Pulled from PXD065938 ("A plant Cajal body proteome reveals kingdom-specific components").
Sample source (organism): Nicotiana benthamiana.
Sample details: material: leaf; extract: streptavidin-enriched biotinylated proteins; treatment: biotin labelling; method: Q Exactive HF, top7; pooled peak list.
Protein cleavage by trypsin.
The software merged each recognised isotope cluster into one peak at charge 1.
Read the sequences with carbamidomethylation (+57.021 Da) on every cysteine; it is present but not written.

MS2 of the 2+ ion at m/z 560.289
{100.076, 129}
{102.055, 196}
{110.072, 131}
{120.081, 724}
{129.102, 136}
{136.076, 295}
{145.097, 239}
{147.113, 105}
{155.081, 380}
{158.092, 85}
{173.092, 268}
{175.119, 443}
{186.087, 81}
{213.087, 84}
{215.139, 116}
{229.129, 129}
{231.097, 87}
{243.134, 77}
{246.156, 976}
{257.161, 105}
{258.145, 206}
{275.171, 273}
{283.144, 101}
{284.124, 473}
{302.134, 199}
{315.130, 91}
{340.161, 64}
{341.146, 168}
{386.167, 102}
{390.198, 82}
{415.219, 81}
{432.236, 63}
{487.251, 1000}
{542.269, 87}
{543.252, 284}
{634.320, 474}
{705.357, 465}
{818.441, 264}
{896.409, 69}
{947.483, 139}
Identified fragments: 147.113 y1; 275.171 y2; 390.198 y3; 487.251 y4; 634.320 y5; 705.357 y6; 818.441 y7; 947.483 y8; 173.092 b2; 302.134 b3; 415.219 b4; 129.102 y1-H2O; 257.161 y2-H2O; 258.145 y2-NH3; 155.081 b2-H2O; 284.124 b3-H2O; 145.097 a2; 213.087 internal-PD; 215.139 internal-EL-CO; 231.097 internal-TE; 243.134 internal-EL; 341.146 internal-PDQ; 102.055 Imm-E; 120.081 Imm-F
Best match: ATELAFPDQK
Conf.: 99%
Modifications: none
Molecular formula: C50H78N12O17
Intensity explained: 67%
Measured neutral mass: 1118.563 Da
Stretches of unproven order: A1-T2